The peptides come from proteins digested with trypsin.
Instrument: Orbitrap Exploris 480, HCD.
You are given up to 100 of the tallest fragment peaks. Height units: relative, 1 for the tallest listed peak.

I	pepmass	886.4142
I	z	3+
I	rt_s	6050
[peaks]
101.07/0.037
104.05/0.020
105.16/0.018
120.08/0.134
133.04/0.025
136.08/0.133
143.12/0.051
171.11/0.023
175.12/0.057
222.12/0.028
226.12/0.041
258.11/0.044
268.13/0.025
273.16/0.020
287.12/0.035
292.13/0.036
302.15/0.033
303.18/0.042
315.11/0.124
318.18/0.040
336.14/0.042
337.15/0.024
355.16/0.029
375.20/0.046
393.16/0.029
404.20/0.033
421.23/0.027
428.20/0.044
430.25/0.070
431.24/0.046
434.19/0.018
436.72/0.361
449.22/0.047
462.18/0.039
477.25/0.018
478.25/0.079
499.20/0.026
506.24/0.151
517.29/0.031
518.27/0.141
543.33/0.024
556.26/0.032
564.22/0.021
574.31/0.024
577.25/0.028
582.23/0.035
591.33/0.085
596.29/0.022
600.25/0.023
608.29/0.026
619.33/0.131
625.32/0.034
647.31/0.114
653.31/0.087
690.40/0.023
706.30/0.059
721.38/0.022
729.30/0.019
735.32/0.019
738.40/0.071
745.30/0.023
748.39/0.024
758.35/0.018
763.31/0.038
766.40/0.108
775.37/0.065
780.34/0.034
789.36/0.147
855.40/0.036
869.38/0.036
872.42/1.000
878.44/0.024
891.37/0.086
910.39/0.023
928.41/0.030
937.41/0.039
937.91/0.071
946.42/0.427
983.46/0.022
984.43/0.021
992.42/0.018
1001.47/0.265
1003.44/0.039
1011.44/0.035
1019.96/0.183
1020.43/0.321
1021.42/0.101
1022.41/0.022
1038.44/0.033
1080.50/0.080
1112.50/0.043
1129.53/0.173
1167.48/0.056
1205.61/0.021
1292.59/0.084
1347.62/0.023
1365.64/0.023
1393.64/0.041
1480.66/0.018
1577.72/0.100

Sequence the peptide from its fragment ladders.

Precursor m/z = 886.4142, charge = 3+, neutral mass = 2656.221 Da.

Reading the y ions from the C-terminus, with water plus a proton (19.018) as the start:
y1 175.12: +156.10 = R
y2 303.18: +128.06 = Q
y4 518.27: +215.09 = possibly N + T, or Q + S
y5 647.31: +129.04 = E
y6 775.37: +128.06 = Q
y7 872.42: +97.05 = P
y8 1001.47: +129.05 = E
y9 1129.53: +128.06 = Q
y10 1292.59: +163.06 = Y
y11 1393.64: +101.05 = T
y12 1480.66: +87.02 = S
y13 1577.72: +97.06 = P
Remainder from the last y ion to MH+: 1079.51 = an unresolved gap

In the b series, reading runs from the N-terminus and begins at a proton (1.007):
b2 171.11: +170.10 = possibly A + V, or G + L/I
b3 318.18: +147.07 = F
b4 375.20: +57.02 = G
b5 506.24: +131.04 = M
b6 619.33: +113.09 = L/I
b7 766.40: +147.07 = F
b? 1080.50: +314.10 = an unresolved gap
b? 1365.64: +285.14 = possibly E + R, or V + W

So far the sequence reads (170.10 Da)FGMLF(314.10 Da)PSTYQEPQE(215.09 Da)QR, with masses in place of the unread parts. L stands for leucine or isoleucine, which have the same mass.

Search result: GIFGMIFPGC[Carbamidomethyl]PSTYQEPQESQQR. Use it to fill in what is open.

The gap of 170.10 is GI, calculated 170.106.
The gap of 314.10 is PGC[Carbamidomethyl], calculated 314.105.
The gap of 215.09 is SQ, calculated 215.091.
Calculated mass 2656.205 Da; observed 2656.221 Da.

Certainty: confident, 99%
Assignments: 101.07 [imm. Q]; 104.05 [imm. M]; 120.08 [imm. F]; 133.04 [imm. C(cam)]; 136.08 [imm. Y]; 143.12 [a2]; 171.11 [b2]; 175.12 [y1]; 226.12 [internal-PQ]; 258.11 [internal-QE]; 292.13 [internal-YQ]; 302.15 [internal-GMI]; 303.18 [y2]; 315.11 [internal-PGC[Carbamidomethyl]]; 318.18 [b3]; 336.14 [internal-FGM]; 337.15 [internal-QEP-H2O]; 355.16 [internal-QEP]; 375.20 [b4]; 428.20 [y7-NH3²⁺]; 436.72 [y7²⁺]; 449.22 [internal-IFGM]; 462.18 [internal-FPGC[Carbamidomethyl]]; 478.25 [a5]; 499.20 [internal-PGC[Carbamidomethyl]PS]; 506.24 [b5]; 518.27 [y4]; 556.26 [y9-H2O²⁺]; 591.33 [a6]; 600.25 [internal-PGC[Carbamidomethyl]PST]; 619.33 [b6]; 647.31 [y5]; 706.30 [internal-PSTYQE]; 738.40 [a7]; 748.39 [b7-H2O]; 758.35 [y6-NH3]; 766.40 [b7]; 775.37 [y6]; 789.36 [y13²⁺]; 855.40 [y7-NH3]; 869.38 [y14²⁺]; 872.42 [y7]; 937.41 [y16-H2O²⁺]; 937.91 [y16-NH3²⁺]; 946.42 [y16²⁺]; 983.46 [y8-H2O]; 984.43 [y8-NH3]; 1001.47 [y8]; 1011.44 [y17-NH3²⁺]; 1019.96 [y17²⁺]; 1080.50 [b10]; 1112.50 [y9-NH3]; 1129.53 [y9]; 1292.59 [y10]; 1347.62 [b13-H2O]; 1365.64 [b13]; 1393.64 [y11]; 1480.66 [y12]; 1577.72 [y13]